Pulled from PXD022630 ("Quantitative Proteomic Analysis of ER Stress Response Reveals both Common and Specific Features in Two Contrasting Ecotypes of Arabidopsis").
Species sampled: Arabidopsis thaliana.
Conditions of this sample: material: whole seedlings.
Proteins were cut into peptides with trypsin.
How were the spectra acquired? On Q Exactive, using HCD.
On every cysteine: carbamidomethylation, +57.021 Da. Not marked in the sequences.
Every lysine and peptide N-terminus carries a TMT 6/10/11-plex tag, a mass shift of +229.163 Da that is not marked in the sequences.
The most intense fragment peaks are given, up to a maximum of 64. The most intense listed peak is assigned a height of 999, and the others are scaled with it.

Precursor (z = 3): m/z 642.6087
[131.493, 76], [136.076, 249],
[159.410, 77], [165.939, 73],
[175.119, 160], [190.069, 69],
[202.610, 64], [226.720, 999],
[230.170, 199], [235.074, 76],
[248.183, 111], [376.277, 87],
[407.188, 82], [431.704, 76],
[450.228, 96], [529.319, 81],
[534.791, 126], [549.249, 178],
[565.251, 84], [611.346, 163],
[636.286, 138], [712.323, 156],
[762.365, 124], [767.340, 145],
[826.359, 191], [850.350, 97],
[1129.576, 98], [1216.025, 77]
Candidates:
#1 DM[+15.9949]GYNVSM[+15.9949]MADSTSR (fairly high)
#2 DM[+15.9949]GYNVSMM[+15.9949]ADSTSR (very low)
Chemical formula: C73[13C]4H125N20[15N]O30S3 | Precursor error: -6.5 ppm | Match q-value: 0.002 | Observed mass: 1924.804 Da | Order taken from the database: D1-G3, V6-M8, S12-S14
Peak annotations, assuming the first:
175.119 → y1 +R
450.228 → y4 +STS
565.251 → y5 +D
636.286 → y6 +A
767.340 → y7 +M
549.249 → b3 +DM[+15.9949]G
712.323 → b4 +Y
826.359 → b5 +N
762.365 → b5-CH4SO
136.076 → imm Y
230.170 → tag ion